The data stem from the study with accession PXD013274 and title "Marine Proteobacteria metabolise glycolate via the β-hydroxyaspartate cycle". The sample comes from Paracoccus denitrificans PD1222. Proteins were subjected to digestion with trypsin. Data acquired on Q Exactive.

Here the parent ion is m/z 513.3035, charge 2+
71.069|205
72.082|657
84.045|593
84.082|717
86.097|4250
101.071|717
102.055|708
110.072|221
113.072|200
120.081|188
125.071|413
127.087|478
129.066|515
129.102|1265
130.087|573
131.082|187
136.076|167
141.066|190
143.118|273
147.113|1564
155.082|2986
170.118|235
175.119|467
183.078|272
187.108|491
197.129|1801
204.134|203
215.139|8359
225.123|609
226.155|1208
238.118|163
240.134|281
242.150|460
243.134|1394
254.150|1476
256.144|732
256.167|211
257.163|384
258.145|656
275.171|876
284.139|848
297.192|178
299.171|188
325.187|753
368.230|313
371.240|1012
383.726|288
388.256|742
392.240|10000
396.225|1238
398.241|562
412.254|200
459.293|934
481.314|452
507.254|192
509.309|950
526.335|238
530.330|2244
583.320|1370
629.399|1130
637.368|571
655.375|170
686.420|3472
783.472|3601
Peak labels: y1 +K at 147.113, y2 +Q at 275.171, y3 +L at 388.256, y4 +A at 459.293, y5 +A at 530.330, y6 +V at 629.399, y7 +G at 686.420, y8 +P at 783.472, y8^2+ at 392.240, b2 +EL at 243.134, y1-H2O at 129.102, y1-NH3 at 130.087, y2-H2O at 257.163, y2-NH3 at 258.145, y8-NH3^2+ at 383.726, b2-H2O at 225.123, a1 at 102.055, a2 at 215.139, internal-PG-CO at 127.087, internal-PG at 155.082, internal-LQ at 242.150, internal-PGV at 254.150, internal-AAL at 256.167, internal-GVAA at 299.171, internal-PGVA at 325.187, internal-PGVAA at 396.225, internal-PGVAAL at 509.309, V immonium at 72.082, E-H2O immonium at 84.045, K-NH3 immonium at 84.082, L/I immonium at 86.097, Q immonium at 101.071
Assignment: ELPGVAALQK - 0.99
Mods: none
Calculated mass: 1024.5917 Da
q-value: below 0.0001